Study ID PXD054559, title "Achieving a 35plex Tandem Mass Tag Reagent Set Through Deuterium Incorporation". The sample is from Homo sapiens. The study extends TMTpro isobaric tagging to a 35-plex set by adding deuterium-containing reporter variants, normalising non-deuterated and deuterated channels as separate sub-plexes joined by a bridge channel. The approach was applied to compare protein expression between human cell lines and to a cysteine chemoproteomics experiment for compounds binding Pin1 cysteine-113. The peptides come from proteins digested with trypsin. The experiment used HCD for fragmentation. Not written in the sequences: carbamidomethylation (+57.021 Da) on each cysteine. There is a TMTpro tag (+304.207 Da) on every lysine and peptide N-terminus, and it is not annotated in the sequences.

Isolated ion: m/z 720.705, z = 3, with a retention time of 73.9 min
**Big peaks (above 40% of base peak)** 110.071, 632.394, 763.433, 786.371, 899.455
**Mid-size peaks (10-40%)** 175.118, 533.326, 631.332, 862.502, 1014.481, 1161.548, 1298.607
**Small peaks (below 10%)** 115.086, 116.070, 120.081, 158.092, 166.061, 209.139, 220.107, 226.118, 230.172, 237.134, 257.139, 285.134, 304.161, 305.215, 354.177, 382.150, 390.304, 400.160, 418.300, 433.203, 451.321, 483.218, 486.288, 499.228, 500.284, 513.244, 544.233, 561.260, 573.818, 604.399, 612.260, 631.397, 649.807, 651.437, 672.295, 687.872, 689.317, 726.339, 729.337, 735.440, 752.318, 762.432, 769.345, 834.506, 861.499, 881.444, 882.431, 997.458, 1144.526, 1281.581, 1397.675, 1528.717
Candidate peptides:
#1 IDVMVHFDLPQQEER (99%)
Modifications: only the fixed ones
Monoisotopic mass: 2159.1006 Da
Protein: ATPase family AAA domain-containing protein 3B (ATAD3B, Q5T9A4)
Residues: 467-481
Species: Homo sapiens
Measured neutral mass: 2159.093 Da
Residues whose order the peaks leave open: none
Explained peaks: immonium H 110.071 | b4 763.433 | y6 786.371 | y7 899.455 | b3 632.394 | b5 862.502 | y9 1161.548 | b2 533.326 | y8 1014.481 | b8²⁺ 631.332 | y10 1298.607 | y1 175.118 | internal HFD 400.160 | y2 304.161 | b1 418.300 | y6-NH3 769.345 | internal HF-CO 257.139 | b6²⁺ 500.284 | internal HF 285.134 | a5 834.506 | internal PQ 226.118 | a4 735.440 | y10²⁺ 649.807 | y11 1397.675 | internal PQQ 354.177 | a3 604.399 | internal PQQE 483.218 | immonium F 120.081 | y4 561.260 | internal VH 237.134 | y5 689.317 | y7-NH3 882.431 | internal HFDL 513.244 | y8-NH3 997.458 | y1-NH3 158.092 | y12 1528.717 | b9²⁺ 687.872 | internal PQQEE 612.260 | y7-H2O 881.444 | a1 390.304 | y9-NH3 1144.526 | internal VH-CO 209.139 | y8-NH3²⁺ 499.228 | tag ion 305.215 | y10-NH3 1281.581 | y3 433.203 | b7²⁺ 573.818 | y5-NH3 672.295 | y4-NH3 544.233